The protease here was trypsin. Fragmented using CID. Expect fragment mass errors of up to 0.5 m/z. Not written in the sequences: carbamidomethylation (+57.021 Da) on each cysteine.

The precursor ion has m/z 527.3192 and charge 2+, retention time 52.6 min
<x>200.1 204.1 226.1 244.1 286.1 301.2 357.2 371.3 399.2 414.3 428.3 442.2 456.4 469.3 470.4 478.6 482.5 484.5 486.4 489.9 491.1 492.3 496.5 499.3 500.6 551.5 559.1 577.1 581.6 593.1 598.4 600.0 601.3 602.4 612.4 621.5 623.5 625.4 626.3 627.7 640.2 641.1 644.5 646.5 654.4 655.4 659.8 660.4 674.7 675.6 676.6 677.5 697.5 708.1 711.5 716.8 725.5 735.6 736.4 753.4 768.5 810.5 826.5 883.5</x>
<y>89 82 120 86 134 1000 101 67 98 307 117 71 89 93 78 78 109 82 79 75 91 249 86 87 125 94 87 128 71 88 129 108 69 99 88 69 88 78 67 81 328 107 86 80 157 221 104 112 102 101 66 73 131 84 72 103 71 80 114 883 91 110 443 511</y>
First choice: VQEVLQLPK
Confidence: low
Observed mass: 1052.624 Da
Identified fragments: y2 (244.1); y5 (598.4); y6 (697.5); y7 (826.5); b7 (810.5); a2 (200.1); a4 (428.3); y3 or b3 (357.2)